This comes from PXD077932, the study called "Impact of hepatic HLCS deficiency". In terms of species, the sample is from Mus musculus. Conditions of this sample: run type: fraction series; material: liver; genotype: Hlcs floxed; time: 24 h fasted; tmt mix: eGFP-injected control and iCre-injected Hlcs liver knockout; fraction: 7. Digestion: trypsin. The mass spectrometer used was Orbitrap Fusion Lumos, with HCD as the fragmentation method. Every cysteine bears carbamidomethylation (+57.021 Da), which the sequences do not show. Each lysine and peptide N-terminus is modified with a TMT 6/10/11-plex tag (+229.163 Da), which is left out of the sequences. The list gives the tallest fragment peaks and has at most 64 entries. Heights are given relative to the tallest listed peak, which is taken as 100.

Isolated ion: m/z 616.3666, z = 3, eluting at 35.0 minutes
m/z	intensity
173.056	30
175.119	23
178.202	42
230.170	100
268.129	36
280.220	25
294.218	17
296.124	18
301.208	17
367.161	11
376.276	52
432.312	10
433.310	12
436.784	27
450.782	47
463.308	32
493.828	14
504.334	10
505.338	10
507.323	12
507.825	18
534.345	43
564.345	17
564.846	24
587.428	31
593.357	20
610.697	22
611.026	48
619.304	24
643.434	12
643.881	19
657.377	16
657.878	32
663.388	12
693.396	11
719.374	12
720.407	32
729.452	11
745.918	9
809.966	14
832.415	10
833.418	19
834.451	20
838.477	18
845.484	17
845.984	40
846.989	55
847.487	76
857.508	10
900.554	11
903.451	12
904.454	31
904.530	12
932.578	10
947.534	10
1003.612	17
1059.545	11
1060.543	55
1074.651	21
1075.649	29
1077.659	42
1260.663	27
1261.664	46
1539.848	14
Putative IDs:
- KPSELNGEASK	0.99
Mass error: +0.6 ppm | Share of listed intensity explained: 35% | Backbone bonds with an ion: 8 of 10 | From protein: CD44 antigen (Cd44, P15379) | Species: Mus musculus | Measured neutral mass: 1846.078 Da | Order not fixed by the main ion series: P2-E4
What each peak is: {"230.170": "intact tag", "294.218": "b1²⁺", "376.276": "y1", "450.782": "b4²⁺", "463.308": "y2", "507.323": "b5²⁺", "534.345": "y3", "564.345": "b6²⁺", "587.428": "b1", "610.697": "precursor-NH3³⁺", "611.026": "precursor-NH3³⁺ iso1", "657.377": "b8²⁺", "663.388": "y4", "720.407": "y5", "834.451": "y6", "900.554": "b4", "947.534": "y7", "1059.545": "y8-NH3", "1260.663": "y10"}